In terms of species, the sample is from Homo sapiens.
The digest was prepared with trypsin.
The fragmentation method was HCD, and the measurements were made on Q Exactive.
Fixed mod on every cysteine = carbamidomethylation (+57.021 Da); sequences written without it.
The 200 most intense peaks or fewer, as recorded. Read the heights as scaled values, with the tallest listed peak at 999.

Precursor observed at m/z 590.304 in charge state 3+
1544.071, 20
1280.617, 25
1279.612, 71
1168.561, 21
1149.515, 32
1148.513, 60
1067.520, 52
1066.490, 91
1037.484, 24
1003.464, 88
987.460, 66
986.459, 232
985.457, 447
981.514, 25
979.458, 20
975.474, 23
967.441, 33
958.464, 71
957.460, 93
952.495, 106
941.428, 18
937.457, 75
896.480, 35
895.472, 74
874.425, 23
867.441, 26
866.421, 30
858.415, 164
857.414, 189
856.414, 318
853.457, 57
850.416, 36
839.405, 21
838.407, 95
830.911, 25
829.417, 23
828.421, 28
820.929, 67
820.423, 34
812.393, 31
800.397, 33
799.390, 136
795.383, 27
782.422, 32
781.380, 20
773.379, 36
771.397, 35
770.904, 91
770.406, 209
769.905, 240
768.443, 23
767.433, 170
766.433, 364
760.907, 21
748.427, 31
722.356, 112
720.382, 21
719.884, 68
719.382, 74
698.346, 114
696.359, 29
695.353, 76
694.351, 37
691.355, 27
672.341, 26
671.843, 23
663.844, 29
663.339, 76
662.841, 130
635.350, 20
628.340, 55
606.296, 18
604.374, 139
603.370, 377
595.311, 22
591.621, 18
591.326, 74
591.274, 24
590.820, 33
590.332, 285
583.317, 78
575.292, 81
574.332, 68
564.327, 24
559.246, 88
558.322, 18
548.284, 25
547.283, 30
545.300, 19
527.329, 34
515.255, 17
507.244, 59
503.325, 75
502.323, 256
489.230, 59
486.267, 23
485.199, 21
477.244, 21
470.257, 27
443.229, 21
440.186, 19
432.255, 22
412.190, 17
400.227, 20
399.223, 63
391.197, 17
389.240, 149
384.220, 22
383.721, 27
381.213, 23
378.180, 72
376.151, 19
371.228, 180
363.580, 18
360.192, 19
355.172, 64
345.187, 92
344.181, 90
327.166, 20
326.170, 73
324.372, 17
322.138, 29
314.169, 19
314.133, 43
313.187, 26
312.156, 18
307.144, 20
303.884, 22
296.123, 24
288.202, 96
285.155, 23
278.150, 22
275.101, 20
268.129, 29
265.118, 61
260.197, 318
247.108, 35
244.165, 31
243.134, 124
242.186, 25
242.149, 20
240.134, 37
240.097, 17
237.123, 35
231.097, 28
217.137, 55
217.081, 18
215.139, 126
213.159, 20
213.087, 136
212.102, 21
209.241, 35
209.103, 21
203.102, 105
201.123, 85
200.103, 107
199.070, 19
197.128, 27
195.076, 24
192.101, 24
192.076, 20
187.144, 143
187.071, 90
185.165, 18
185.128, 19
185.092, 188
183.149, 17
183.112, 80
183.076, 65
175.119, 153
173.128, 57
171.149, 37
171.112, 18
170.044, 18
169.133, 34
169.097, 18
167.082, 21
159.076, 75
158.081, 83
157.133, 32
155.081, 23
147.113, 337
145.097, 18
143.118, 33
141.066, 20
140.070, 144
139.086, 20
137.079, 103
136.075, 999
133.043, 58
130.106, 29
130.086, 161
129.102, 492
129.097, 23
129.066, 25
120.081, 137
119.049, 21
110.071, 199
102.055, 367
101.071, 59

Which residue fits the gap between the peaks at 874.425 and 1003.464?
With a residue mass of 129.043, glutamate (E) matches the gap of 129.039.

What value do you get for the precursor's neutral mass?
Result 1767.890 Da; calc: (m/z − 1.00728) × 3.

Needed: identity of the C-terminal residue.
Lysine, K.

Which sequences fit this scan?
ETTIRDTGEYTLELK [firm, 99%]

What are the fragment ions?
147.113: y1 +K | 260.197: y2 +L | 389.240: y3 +E | 502.323: y4 +L | 603.370: y5 +T | 766.433: y6 +Y | 383.721: y6²⁺ | 895.472: y7 +E | 952.495: y8 +G | 1168.561: y10 +DT | 662.841: y11²⁺ +R | 719.382: y12²⁺ +I | 769.905: y13²⁺ +T | 820.423: y14²⁺ +T | 231.097: b2 +ET | 874.425: b8 | 1003.464: b9 +E | 129.102: y1-H2O | 130.086: y1-NH3 | 242.186: y2-H2O | 371.228: y3-H2O | 748.427: y6-H2O | 760.907: y13-H2O²⁺ | 213.087: b2-H2O | 314.133: b3-H2O | 583.317: b5-H2O | 698.346: b6-H2O | 799.390: b7-H2O | 856.414: b8-H2O | 985.457: b9-H2O | 1148.513: b10-H2O | 102.055: a1 | 203.102: a2 | 975.474: a9 | 141.066: internal-TG-H2O | 159.076: internal-TG | 187.071: internal-GE | 187.144: internal-TI-CO | 197.128: internal-TI-H2O | 199.070: internal-DT-H2O | 215.139: internal-TI | 217.081: internal-DT | 237.123: internal-YT-CO | 243.134: internal-LE | 247.108: internal-YT-H2O | 265.118: internal-YT | 326.170: internal-TLE-H2O | 344.181: internal-TLE | 486.267: internal-TIRD | 507.244: internal-EYTL | 136.075: imm Y | 130.106: y1-H2O isotope | 137.079: imm Y isotope | 384.220: y6²⁺ isotope | 503.325: y4 isotope | 604.374: y5 isotope | 663.339: y11²⁺ isotope | 663.844: y11²⁺ 2nd isotope | 719.884: y12²⁺ isotope | 720.382: y12²⁺ 2nd isotope | 767.433: y6 isotope | 768.443: y6 2nd isotope | 770.406: y13²⁺ isotope | 770.904: y13²⁺ 2nd isotope | 800.397: b7-H2O isotope | 820.929: y14²⁺ isotope | 857.414: b8-H2O isotope | 858.415: b8-H2O 2nd isotope | 896.480: y7 isotope | 986.459: b9-H2O isotope | 987.460: b9-H2O 2nd isotope | 1149.515: b10-H2O isotope